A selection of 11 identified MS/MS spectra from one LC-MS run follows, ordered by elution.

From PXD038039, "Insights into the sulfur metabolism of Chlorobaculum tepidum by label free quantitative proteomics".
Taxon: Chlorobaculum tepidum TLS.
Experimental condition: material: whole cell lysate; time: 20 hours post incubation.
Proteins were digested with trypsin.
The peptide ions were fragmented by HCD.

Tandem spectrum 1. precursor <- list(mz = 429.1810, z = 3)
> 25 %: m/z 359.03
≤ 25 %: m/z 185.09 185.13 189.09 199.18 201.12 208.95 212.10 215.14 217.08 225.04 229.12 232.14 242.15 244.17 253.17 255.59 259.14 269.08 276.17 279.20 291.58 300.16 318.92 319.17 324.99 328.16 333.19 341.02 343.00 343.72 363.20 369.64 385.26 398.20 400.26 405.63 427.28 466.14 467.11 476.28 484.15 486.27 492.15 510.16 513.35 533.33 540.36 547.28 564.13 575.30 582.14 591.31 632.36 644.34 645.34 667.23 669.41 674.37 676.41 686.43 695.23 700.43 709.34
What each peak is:
276.17: y2 +TR
363.20: y3 +S
476.28: y4 +I
591.31: y5 +D
242.15: b2 +LQ
467.11: b4 +D(+52.91)G
582.14: b5 +D
695.23: b6 +I
259.14: y2-NH3
667.23: a6
Best candidate: LQDGDIDISTR with an iron(III) ion in place of three protons (+52.911 Da) (unlocalised)
Estimated confidence: very likely, 90%
Protein: Sulfite reductase, dissimilatory-type, alpha subunit (dsrA-1, Q8K5E9)
Taxon: Chlorobaculum tepidum

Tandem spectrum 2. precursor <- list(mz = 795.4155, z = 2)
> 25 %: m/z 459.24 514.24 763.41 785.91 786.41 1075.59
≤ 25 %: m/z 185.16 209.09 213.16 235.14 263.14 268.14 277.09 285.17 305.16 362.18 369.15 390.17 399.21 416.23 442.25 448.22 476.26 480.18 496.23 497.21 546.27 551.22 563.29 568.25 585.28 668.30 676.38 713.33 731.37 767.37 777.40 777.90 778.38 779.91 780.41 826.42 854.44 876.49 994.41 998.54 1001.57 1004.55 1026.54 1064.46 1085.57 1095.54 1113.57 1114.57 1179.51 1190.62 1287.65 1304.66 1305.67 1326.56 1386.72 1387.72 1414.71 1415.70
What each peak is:
476.26: y4
563.29: y5 +S
676.38: y6 +L
763.41: y7 +S
876.49: y8 +I
1004.55: y9 +Q
1075.59: y10 +A
1190.62: y11 +D
1304.66: y12 +N
285.17: b2 +QR
399.21: b3 +N
514.24: b4 +D
585.28: b5 +A
713.33: b6 +Q
826.42: b7 +I
1026.54: b9 +SL
1113.57: b10 +S
1414.71: b13 +PGF
305.16: y2-NH3
362.18: y3-NH3
459.24: y4-NH3
546.27: y5-NH3
268.14: b2-NH3
496.23: b4-H2O
497.21: b4-NH3
568.25: b5-NH3
448.22: b8-H2O 2+
998.54: a9
1085.57: a10
1386.72: a13
785.91: parent-H2O 2+
786.41: parent-NH3 2+
1114.57: b10 isotope
1305.67: y12 isotope
1387.72: a13 isotope
Best candidate: QRNDAQISLSPGFR at M+1
Estimated confidence: near certain, 99%
Modifications: none
Protein: Sulfur oxidation protein SoxB (soxB, Q8KDM5)
Taxon: Chlorobaculum tepidum
Stretches of unproven order: Q1-R2, P11-F13

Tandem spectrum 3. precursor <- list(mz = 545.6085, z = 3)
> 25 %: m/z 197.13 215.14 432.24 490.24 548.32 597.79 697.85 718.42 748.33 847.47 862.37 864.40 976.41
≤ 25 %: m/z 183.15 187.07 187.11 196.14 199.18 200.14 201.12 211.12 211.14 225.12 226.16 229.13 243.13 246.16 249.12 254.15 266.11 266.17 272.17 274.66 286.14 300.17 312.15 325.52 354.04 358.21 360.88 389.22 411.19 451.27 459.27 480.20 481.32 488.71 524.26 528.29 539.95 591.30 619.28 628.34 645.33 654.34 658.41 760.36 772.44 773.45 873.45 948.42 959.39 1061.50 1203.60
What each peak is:
246.16: y2 +AR
432.24: y3 +W
658.41: y5 +IL
772.44: y6 +N
490.24: b4
619.28: b5 +E
748.33: b6 +E
862.37: b7 +N
976.41: b8 +N
488.71: b8 2+
229.13: y2-NH3
528.29: y4-NH3
211.12: b2-NH3
959.39: b8-NH3
480.20: b8-NH3 2+
948.42: a8
773.45: y6 isotope
Best candidate: ARFDEENNILWAR at M+1
Estimated confidence: near certain, 99%
Modifications: none
Protein: Polyphosphate kinase 2 (ppk2, O68984)
Taxon: Chlorobaculum tepidum
Stretches of unproven order: A1-D4, A12-R13

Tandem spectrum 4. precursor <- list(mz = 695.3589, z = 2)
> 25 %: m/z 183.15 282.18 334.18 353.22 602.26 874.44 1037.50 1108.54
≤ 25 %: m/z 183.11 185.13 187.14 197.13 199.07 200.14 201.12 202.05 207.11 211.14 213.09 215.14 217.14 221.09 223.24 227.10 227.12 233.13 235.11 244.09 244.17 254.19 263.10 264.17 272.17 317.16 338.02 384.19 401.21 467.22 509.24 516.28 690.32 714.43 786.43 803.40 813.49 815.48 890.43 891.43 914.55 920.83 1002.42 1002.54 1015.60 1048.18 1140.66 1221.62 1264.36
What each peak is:
401.21: y3 +PER
690.32: y5 +AW(+31.99)
803.40: y6 +L
874.44: y7 +A
1037.50: y8 +Y
1108.54: y9 +A
1221.62: y10 +I
282.18: b3 +API
353.22: b4 +A
516.28: b5 +Y
384.19: y3-NH3
602.26: y4-NH3
264.17: b3-H2O
254.19: a3
183.15: internal-PI-CO
185.13: internal-IA
207.11: internal-AY-CO
211.14: internal-PI
227.10: internal-PE
235.11: internal-AY
Best candidate: APIAYALAW(+31.99)PER
Estimated confidence: very likely, 90%
Modifications: dioxidation on W9
Protein: 1-deoxy-D-xylulose 5-phosphate reductoisomerase (dxr, Q8KG43)
Taxon: Chlorobaculum tepidum
Stretches of unproven order: A1-P2, A8-W9, P10-R12

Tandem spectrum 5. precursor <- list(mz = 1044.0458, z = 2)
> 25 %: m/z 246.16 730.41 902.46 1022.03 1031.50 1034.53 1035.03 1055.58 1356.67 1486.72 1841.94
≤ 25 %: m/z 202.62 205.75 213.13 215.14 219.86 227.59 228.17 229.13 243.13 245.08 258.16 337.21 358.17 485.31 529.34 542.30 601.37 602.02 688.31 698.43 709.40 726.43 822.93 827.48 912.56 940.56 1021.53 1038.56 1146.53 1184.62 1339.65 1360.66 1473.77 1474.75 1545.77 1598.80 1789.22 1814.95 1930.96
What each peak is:
246.16: y2 +AR
601.37: y5 +LIE
730.41: y6 +E
902.46: y8 +GD
1031.50: y9 +E
1146.53: y10 +D
1360.66: y12 +TI
258.16: b2 +RT
542.30: b5 +GIN
726.43: b7 +AI
827.48: b8 +T
940.56: b9 +I
1055.58: b10 +D
1184.62: b11 +E
1356.67: b13 +GD
1598.80: b15 +EL
229.13: y2-NH3
358.17: y3-NH3
709.40: b7-NH3
1038.56: b10-NH3
1339.65: b13-NH3
698.43: a7
912.56: a9
1034.53: parent-H2O 2+
1035.03: parent-NH3 2+
215.14: internal-IT
243.13: internal-EL
245.08: internal-DE
Best candidate: RTGINAITIDEGDELIEAR at M+1
Estimated confidence: near certain, 99%
Modifications: none
Protein: DNA gyrase subunit A (gyrA, Q8KG27)
Taxon: Chlorobaculum tepidum
Stretches of unproven order: R1-T2, G3-N5, A6-I7, G12-D13, I16-E17, A18-R19

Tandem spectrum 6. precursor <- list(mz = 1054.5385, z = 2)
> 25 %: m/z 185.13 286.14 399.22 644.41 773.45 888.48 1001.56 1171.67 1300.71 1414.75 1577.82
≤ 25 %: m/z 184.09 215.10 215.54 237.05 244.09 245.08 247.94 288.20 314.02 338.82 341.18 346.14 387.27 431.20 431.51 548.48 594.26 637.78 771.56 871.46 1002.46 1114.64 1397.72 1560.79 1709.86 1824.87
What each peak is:
288.20: y2 +LR
387.27: y3 +V
644.41: y5 +KE
773.45: y6 +E
888.48: y7 +D
1001.56: y8 +I
1114.64: y9 +L
1171.67: y10 +G
1300.71: y11 +E
1414.75: y12 +N
1577.82: y13 +Y
185.13: b2 +IA
399.22: b4 +VD
871.46: y7-NH3
1397.72: y12-NH3
1560.79: y13-NH3
215.10: internal-VD
244.09: internal-NE
245.08: internal-DE
286.14: internal-AVD
346.14: internal-VDM
Best candidate: IAVDMYNEGLIDEKEVLR at M+1
Estimated confidence: near certain, 99%
Modifications: none
Protein: Pyruvate, phosphate dikinase (ppd, Q8KBV0)
Taxon: Chlorobaculum tepidum
Stretches of unproven order: I1-A2, V3-D4, K14-E15, L17-R18

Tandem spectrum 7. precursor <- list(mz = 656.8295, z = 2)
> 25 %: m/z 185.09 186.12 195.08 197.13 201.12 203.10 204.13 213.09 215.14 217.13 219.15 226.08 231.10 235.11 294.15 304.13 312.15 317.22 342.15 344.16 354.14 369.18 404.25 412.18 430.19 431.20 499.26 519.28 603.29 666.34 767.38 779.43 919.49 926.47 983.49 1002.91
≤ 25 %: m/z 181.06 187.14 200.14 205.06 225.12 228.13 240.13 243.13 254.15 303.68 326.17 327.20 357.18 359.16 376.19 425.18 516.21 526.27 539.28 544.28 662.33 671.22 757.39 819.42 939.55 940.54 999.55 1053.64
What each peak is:
204.13: y2 +GK
317.22: y3 +L
404.25: y4 +S
519.28: y5 +D
666.34: y6 +F
779.43: y7 +L
926.47: y8 +M(+15.99)
983.49: y9 +G
231.10: b2 +ET
186.12: y2-H2O
919.49: y9-CH4SO
213.09: b2-H2O
312.15: b3-H2O
369.18: b4-H2O
516.21: b5-H2O
203.10: a2
304.13: internal-VGM(+15.99)
376.19: internal-LFD
Best candidate: ETVGM(+15.99)LFDSLGK
Estimated confidence: near certain, 99%
Modifications: oxidation on M5
Protein: Bacteriochlorophyll c-binding protein (csmA, P0A314)
Taxon: Chlorobaculum tepidum
Stretches of unproven order: E1-T2, G11-K12

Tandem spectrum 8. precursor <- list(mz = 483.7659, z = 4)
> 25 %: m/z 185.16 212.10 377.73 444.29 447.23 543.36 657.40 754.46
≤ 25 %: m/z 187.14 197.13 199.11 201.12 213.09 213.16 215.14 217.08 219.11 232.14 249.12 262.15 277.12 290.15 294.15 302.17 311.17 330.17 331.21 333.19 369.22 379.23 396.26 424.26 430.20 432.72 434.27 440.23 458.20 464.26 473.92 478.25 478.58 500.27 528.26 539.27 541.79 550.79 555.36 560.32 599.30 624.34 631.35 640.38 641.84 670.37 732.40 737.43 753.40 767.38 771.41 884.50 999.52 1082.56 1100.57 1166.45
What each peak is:
262.15: y2 +SR
333.19: y3 +A
447.23: y4 +N
560.32: y5 +I
631.35: y6 +A
732.40: y7 +T
670.37: b6
771.41: b7 +T
884.50: b8 +L
999.52: b9 +D
500.27: b9 2+
1100.57: b10 +T
550.79: b10 2+
430.20: y4-NH3
539.27: b5-H2O
753.40: b7-H2O
1082.56: b10-H2O
541.79: b10-H2O 2+
641.84: b12-H2O 2+
302.17: internal-SLT
330.17: internal-TLD
Best candidate: KHGFSLTLDTVTAINASR at M+1
Estimated confidence: near certain, 99%
Modifications: none
Protein: Sulfide-quinone reductase (CT1087, Q8KDG3)
Taxon: Chlorobaculum tepidum
Stretches of unproven order: K1-L6, S17-R18

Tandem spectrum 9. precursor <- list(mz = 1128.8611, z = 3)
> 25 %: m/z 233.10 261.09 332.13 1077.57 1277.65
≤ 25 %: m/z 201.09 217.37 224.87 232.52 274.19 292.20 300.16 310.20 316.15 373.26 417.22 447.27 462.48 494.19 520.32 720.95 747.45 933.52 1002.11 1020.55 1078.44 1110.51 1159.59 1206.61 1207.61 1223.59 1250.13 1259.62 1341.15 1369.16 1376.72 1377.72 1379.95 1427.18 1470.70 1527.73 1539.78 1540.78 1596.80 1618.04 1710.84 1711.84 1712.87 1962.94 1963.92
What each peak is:
274.19: y2 +VR
373.26: y3 +V
520.32: y4 +F
747.45: y6 +NI
933.52: y8 +GE
1020.55: y9 +S
1077.57: y10 +G
1206.61: y11 +E
1277.65: y12 +A
1376.72: y13 +V
1539.78: y14 +Y
1596.80: y15 +G
1711.84: y16 +N(+0.98)
1963.92: y18 +DH
1159.59: y22 2+
1259.62: y24 2+ +AE
1341.15: y25 2+ +Y
1427.18: y27 2+ +DG
1470.70: y28 2+ +S
261.09: b2 +ME
332.13: b3 +A
233.10: a2
201.09: internal-EA
300.16: internal-EGL
316.15: internal-LSD
1207.61: y11 isotope
1377.72: y13 isotope
1540.78: y14 isotope
Best candidate: MEALSDGYAEGLALDHN(+0.98)GYVAEGSGENIFVVR
Estimated confidence: very likely, 85%
Modifications: deamidation on N17
Protein: Branched-chain-amino-acid aminotransferase (ilvE, Q8KC21)
Taxon: Chlorobaculum tepidum
Stretches of unproven order: M1-E2, D6-G7, A9-E10, G11-L14, D15-H16, G25-E26, N27-I28, V31-R32

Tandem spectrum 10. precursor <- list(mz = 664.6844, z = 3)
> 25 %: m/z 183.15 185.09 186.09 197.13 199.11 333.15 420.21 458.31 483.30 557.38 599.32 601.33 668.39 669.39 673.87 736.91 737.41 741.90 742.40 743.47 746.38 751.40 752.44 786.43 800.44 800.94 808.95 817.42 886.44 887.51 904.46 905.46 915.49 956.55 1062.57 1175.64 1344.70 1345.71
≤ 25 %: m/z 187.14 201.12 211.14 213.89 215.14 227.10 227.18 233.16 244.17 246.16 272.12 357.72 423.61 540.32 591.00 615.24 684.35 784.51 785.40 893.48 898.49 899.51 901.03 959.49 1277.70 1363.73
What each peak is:
246.16: y2 +AR
458.31: y4 +LV
557.38: y5 +V
784.51: y7 +NL
956.55: y9 +GD
599.32: b5
746.38: b6 +F
817.42: b7 +A
904.46: b8 +S
886.44: b8-H2O
905.46: b8 isotope
Best candidate: RLAEEFASMGDNLVLVAR at M+1
Estimated confidence: near certain, 99%
Modifications: none
Protein: Oxidoreductase, short-chain dehydrogenase/reductase family (CT0148, Q8KG22)
Taxon: Chlorobaculum tepidum
Stretches of unproven order: R1-E5, G10-D11, N12-L13, L15-V16, A17-R18

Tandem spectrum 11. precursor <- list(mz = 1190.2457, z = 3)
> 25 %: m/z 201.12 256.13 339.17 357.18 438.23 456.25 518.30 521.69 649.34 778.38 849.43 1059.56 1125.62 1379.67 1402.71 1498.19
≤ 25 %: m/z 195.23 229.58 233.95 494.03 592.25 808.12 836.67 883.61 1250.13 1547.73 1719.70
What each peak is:
518.30: y4
649.34: y5 +M
778.38: y6 +E
849.43: y7 +A
1059.56: y9 +PL
1402.71: y12 +QTN
1498.19: y26 2+
1547.73: y27 2+ +V
201.12: b2 +TV
357.18: b4-H2O
456.25: b5-H2O
Best candidate: TVSSVVSSFFATSQLSQFM(+15.99)DQTNPLAEMTNKR at M+1
Estimated confidence: very likely, 90%
Modifications: oxidation on M19
Protein: DNA-directed RNA polymerase subunit beta (rpoB, Q8KG15)
Taxon: Chlorobaculum tepidum
Stretches of unproven order: T1-V2, S3-V5, S7-D20, Q21-N23, P24-L25, T29-R32